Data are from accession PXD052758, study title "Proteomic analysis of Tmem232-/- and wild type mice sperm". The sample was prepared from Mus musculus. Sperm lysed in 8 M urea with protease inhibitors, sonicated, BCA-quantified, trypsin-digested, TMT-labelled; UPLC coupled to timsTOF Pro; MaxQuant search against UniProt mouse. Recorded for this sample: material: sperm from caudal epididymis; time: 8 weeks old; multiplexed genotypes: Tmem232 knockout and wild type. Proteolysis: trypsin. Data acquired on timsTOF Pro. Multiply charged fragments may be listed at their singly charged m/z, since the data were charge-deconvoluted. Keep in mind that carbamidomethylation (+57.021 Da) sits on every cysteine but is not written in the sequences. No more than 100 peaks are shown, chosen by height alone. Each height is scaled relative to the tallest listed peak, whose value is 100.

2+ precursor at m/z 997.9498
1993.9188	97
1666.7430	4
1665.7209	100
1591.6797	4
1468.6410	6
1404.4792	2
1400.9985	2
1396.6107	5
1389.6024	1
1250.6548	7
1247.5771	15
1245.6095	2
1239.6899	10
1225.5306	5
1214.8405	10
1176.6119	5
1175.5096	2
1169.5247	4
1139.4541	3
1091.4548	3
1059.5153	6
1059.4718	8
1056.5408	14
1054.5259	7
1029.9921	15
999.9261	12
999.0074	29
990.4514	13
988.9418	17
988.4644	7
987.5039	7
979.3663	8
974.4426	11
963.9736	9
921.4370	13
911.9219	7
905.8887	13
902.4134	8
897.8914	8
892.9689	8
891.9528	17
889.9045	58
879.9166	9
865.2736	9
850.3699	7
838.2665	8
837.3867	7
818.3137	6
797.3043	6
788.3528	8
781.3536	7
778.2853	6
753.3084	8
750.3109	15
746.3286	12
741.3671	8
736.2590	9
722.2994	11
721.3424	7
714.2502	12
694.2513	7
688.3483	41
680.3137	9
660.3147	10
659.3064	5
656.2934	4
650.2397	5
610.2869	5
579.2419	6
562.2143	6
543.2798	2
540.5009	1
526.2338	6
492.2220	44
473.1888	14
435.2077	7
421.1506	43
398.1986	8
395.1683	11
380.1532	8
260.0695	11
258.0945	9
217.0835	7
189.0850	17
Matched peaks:
a2	189.0850
b2	217.0835
y3	435.2077
y4	492.2220
y6	688.3483
b6	750.3109
y14 2+	889.9045
precursor-H2O 2+	988.9418
y9	1059.4718
y13	1665.7209
Assignment: SEIPCYWENQPVGCQK (strong)
Chemical formula: C86H127N23O28S2
Share of listed intensity explained: 31%
Protein's organism: Mus musculus
Measured neutral mass: 1993.885 Da
Order not shown by the fragments: S1-E2, P4-Y6, E8-Q10, P11-V12, C14-K16